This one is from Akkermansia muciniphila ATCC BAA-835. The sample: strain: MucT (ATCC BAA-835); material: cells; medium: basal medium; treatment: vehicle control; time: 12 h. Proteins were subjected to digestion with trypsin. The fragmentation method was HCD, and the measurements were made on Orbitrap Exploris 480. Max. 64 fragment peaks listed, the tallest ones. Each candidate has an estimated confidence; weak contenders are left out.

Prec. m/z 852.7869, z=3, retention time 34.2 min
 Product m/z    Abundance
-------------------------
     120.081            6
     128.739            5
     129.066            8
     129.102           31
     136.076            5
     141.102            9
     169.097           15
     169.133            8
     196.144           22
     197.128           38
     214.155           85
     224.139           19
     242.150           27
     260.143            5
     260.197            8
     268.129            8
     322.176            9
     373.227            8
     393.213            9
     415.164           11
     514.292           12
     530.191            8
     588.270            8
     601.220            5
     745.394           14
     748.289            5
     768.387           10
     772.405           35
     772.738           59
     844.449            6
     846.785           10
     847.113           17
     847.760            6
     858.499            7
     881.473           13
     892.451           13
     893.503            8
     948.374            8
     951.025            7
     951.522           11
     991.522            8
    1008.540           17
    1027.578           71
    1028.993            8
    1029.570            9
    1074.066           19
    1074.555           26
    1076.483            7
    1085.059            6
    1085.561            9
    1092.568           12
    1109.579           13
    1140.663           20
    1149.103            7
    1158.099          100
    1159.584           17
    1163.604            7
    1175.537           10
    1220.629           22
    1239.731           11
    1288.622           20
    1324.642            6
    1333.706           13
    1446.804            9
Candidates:
1) QLPAMDDAFAEKVLPGKNLEELK - strong, 90%
Explained intensity: 63%
Bonds covered: 10 of 22
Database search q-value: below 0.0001
Residues whose order the peaks leave open: Q1-L2, A8-K12, P15-E21, L22-K23
Peak annotations:
- y21²⁺, 1158.099
- a2, 214.155
- y9, 1027.578
- y21³⁺ M+1, 772.738
- y21³⁺, 772.405
- y1-H2O, 129.102
- b2, 242.150
- y10, 1140.663
- y19²⁺, 1074.066
- b2-H2O, 224.139
- y18²⁺, 1008.540
- parent-NH3³⁺, 847.113
- PA internal, 169.097
- y20²⁺, 1109.579
- y9²⁺, 514.292
- PAMD internal, 415.164
- y17²⁺ M+1, 951.522
- y11, 1239.731
- parent-H2O³⁺, 846.785
- b3-NH3, 322.176
- b4-NH3, 393.213
- PA-CO internal, 141.102
- PAMDD internal, 530.191
- y16²⁺, 893.503
- y2, 260.197
- y17²⁺, 951.025
- y21-H2O²⁺, 1149.103
- immonium F, 120.081
Likely co-fragmented peptide: MKLLGATVFPIESGSR [z=2] - b2 260.143, b3 373.227, y8 892.451, y9 991.522, y10 1092.568, y11 1163.604, y12 1220.629, y13 1333.706, y14 1446.804